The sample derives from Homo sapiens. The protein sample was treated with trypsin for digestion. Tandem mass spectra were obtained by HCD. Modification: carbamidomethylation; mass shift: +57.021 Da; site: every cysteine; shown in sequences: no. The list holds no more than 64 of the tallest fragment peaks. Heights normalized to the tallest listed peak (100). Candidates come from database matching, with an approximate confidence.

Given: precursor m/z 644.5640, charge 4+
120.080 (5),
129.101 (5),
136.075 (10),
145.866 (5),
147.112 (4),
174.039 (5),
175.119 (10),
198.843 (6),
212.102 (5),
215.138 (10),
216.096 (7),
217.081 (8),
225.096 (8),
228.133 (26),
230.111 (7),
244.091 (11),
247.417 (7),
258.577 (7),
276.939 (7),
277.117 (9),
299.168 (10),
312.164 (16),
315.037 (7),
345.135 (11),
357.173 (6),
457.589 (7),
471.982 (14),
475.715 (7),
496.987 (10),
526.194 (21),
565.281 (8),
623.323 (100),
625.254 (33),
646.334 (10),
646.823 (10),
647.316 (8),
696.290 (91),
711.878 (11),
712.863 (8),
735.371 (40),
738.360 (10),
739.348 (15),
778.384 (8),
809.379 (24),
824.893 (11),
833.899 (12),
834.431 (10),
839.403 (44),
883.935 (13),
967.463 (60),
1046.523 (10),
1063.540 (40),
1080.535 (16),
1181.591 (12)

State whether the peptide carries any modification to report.
No, none.

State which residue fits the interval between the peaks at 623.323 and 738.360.
A gap of 115.037 fits aspartate (D), residue mass 115.027.

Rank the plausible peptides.
SHDGEVALTNELQTLQTDPDVHR
How sure: secure

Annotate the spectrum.
  175.119 y1
  212.102 internal QT-H2O
  215.138 internal LT
  216.096 internal TN
  217.081 internal TD
  225.096 b2
  230.111 internal QT
  244.091 internal NE
  312.164 y5(2+)
  357.173 internal NEL
  475.715 y8-NH3(2+)
  526.194 b5
  623.323 y5
  625.254 b6
  646.334 y11-H2O(2+)
  646.823 y11-NH3(2+)
  696.290 b7
  711.878 y12(2+)
  738.360 y6
  739.348 b14-H2O(2+)
  809.379 b8
  824.893 y14-NH3(2+)
  839.403 y7
  883.935 y15(2+)
  967.463 y8
  1080.535 y9
  1181.591 y10

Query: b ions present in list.
b2, b5, b6, b7 and b8.

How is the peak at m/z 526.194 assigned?
The peak at m/z 526.194 comes from b5, that is, the first 5 residues (SHDGE), charge 1+.